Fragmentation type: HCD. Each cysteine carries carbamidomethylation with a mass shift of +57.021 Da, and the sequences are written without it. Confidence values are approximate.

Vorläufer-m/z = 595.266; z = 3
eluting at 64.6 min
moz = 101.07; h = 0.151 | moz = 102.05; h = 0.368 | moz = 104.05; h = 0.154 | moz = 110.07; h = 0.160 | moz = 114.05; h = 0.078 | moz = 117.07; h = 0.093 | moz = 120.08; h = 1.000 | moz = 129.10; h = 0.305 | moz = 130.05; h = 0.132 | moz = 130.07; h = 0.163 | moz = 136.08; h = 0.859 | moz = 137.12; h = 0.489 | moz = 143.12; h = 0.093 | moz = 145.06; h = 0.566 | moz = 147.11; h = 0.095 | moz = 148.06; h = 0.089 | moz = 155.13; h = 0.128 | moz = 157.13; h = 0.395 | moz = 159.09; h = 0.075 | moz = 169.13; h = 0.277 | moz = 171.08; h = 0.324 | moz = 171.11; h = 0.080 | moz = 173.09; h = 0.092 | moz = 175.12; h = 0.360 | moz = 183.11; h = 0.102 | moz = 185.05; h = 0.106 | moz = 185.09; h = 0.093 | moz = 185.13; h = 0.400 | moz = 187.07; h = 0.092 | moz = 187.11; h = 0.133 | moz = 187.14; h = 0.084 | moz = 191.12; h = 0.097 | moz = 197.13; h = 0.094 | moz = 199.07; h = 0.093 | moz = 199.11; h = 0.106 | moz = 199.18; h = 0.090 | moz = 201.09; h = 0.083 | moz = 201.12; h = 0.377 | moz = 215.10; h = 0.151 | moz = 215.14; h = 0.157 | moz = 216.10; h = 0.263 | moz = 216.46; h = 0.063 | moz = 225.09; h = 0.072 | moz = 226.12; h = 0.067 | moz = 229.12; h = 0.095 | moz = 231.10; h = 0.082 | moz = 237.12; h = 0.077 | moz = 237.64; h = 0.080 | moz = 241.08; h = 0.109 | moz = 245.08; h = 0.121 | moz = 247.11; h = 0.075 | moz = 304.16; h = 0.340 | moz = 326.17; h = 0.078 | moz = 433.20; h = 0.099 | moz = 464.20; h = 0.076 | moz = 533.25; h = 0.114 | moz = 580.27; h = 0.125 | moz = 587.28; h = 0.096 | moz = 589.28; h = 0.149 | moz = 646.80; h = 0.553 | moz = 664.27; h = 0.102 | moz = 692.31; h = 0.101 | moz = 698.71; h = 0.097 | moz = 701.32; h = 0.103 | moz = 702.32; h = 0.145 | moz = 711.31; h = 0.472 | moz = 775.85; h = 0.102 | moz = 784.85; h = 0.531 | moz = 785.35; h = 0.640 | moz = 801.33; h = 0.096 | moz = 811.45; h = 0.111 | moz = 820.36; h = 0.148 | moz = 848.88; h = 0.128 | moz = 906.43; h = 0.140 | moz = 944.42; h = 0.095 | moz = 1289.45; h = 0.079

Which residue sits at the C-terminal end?
R, that is, arginine.

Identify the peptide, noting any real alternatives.
SGAFEDRDPTQFEER
Reliability: 0.99
Alternative assignments: none close

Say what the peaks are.
101.07 immonium Q | 102.05 immonium E | 117.07 a2 | 120.08 immonium F | 145.06 b2 | 175.12 y1 | 216.10 b3 | 304.16 y2 | 433.20 y3 | 580.27 y4 | 589.28 y9++ | 646.80 y10++ | 702.32 y11-H2O++ | 711.31 y11++ | 775.85 y12-H2O++ | 784.85 y12++ | 785.35 y12++ isotope | 820.36 y13++ | 848.88 y14++ | 906.43 y7

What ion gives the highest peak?
m/z 120.08 is assigned as immonium F, that is, the immonium ion of phenylalanine.

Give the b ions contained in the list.
b2 and b3.